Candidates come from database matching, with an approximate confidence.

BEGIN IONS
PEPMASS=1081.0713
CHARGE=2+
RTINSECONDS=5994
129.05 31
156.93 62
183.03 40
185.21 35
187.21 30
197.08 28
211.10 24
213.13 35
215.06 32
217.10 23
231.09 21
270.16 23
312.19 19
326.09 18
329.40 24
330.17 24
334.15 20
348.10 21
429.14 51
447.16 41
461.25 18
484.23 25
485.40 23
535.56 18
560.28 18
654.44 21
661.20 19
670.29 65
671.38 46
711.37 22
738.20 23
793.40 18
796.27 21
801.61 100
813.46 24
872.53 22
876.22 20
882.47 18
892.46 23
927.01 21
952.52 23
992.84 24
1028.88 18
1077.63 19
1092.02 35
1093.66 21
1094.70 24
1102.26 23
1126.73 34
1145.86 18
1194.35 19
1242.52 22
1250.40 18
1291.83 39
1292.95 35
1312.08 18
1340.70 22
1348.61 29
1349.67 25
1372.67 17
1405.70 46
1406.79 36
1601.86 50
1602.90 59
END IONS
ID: VLICMPVGGPELTLASYAAQK
P(correct): 99%
PTMs: none
Chemical formula: C97H161N23O28S2
Calculated monoisotopic mass: 2160.1323 Da
Precursor error: -2.0 ppm
Intensity explained: 36%
Bonds covered: 8 of 20
From protein: Phosphatase and actin regulator 1 (Phactr1, Q2M3X8)
Position in protein: 245-265
Organism: Mus musculus
Observed mass: 2160.128 Da
Stretches of unproven order: V1-L2, P6-V7, P10-L12, T13-K21
Fragment matches:
- y1-H2O, 129.05
- a2, 185.21
- b2, 213.13
- b3, 326.09
- b4, 429.14
- b5, 560.28
- y16++, 801.61
- b8, 813.46
- y9, 952.52
- y12, 1291.83
- y12 isotope, 1292.95
- y13, 1348.61
- y13 isotope, 1349.67
- y14, 1405.70
- y14 isotope, 1406.79
- y16, 1601.86
- y16 isotope, 1602.90

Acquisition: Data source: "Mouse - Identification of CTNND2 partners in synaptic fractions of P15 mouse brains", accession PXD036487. Origin (species): Mus musculus. The proteins were cleaved with trypsin. These are HCD spectra acquired on Orbitrap Fusion. Low-resolution MS/MS; allow 0.5 m/z on fragment masses.